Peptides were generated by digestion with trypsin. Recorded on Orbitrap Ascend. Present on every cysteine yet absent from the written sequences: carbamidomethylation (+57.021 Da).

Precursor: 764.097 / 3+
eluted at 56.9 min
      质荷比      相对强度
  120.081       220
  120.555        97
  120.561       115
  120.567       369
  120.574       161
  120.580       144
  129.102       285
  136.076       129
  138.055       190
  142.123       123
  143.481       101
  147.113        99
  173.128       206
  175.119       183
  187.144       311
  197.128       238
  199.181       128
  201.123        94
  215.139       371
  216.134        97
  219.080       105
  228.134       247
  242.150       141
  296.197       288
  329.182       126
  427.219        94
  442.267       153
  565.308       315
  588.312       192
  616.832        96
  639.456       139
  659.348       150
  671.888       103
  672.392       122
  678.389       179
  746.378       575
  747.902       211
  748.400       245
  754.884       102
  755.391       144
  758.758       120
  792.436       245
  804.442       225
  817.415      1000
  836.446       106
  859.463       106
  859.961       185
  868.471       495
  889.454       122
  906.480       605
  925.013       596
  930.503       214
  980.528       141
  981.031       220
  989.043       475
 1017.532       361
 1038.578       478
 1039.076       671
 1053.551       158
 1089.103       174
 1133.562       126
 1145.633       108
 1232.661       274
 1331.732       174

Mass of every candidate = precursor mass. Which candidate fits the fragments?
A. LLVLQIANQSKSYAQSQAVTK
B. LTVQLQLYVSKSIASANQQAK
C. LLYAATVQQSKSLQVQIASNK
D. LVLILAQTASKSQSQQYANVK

It's B: LTVQLQLYVSKSIASANQQAK. b and y ions matched: 2 for A, 20 for B, 2 for C and 4 for D.

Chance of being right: 0.99
Fragment ions:
ion	m/z
y1-H2O	129.102
immonium Y	136.076
y1	147.113
a2	187.144
b2-H2O	197.128
y2-NH3	201.123
b2	215.139
int SK	216.134
int VQ	228.134
int QL	242.150
b3-H2O	296.197
y3-NH3	329.182
b4	442.267
y5	588.312
y12++	616.832
y6	659.348
b12-H2O++	671.888
b12-H2O++ M+1	672.392
y7	746.378
y14++	747.902
y14++ M+1	748.400
y15++	804.442
y8	817.415
y16-H2O++	859.463
y16-NH3++	859.961
y16++	868.471
y17++	925.013
y9	930.503
y18-NH3++	980.528
y18-NH3++ M+1	981.031
y18++	989.043
y10	1017.532
y19++	1038.578
y19++ M+1	1039.076
y20++	1089.103
y11	1145.633
y12	1232.661
y13	1331.732